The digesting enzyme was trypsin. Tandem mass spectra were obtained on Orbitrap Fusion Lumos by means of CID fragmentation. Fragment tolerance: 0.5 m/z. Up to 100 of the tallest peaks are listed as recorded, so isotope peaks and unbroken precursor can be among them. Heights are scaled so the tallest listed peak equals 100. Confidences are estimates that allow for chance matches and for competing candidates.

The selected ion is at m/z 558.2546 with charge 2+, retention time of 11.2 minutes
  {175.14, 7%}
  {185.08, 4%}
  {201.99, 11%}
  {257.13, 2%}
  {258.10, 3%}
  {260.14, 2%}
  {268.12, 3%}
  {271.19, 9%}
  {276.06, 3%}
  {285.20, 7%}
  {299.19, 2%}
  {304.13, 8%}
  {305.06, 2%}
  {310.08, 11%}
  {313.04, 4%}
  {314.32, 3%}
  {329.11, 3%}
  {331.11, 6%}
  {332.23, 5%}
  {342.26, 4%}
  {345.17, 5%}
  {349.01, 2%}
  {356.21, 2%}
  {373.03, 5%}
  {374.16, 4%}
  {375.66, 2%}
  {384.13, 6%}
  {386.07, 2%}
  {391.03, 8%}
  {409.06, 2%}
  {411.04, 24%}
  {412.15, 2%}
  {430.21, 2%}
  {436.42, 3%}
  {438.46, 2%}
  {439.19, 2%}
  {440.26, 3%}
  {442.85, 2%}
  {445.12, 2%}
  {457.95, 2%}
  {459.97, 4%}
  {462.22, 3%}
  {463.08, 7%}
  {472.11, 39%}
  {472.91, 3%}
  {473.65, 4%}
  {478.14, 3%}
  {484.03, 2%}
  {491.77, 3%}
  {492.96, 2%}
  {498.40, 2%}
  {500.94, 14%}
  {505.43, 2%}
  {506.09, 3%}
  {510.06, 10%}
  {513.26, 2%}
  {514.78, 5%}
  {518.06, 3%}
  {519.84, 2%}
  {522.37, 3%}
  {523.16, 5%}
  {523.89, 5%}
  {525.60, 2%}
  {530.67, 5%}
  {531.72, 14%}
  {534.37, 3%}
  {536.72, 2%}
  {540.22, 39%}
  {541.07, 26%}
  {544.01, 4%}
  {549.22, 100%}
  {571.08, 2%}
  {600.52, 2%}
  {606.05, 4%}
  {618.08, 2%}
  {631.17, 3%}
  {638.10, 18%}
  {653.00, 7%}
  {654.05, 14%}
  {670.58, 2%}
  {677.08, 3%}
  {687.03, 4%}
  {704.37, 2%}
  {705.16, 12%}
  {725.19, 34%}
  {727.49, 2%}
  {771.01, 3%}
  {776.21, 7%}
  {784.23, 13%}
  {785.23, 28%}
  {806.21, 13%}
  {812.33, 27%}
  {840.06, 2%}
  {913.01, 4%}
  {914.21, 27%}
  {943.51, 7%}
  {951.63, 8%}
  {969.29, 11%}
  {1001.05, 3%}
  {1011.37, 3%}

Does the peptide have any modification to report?
None.

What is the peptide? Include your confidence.
GDMSSQVTYK (0.99)

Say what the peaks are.
a3+ = 276.06; y2+ = 310.08; b4-H2O+ = 373.03; b4+ = 391.03; y3+ = 411.04; y3+ isotope = 412.15; b5-H2O+ = 459.97; y8++ = 472.11; b5+ = 478.14; y4+ = 510.06; p-H2O++ = 549.22; b6+ = 606.05; y5+ = 638.10; b7+ = 705.16; y6+ = 725.19; b8+ = 806.21; y7+ = 812.33; b9+ = 969.29

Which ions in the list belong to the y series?
y2, y3, y4, y5, y6, y7 and y8.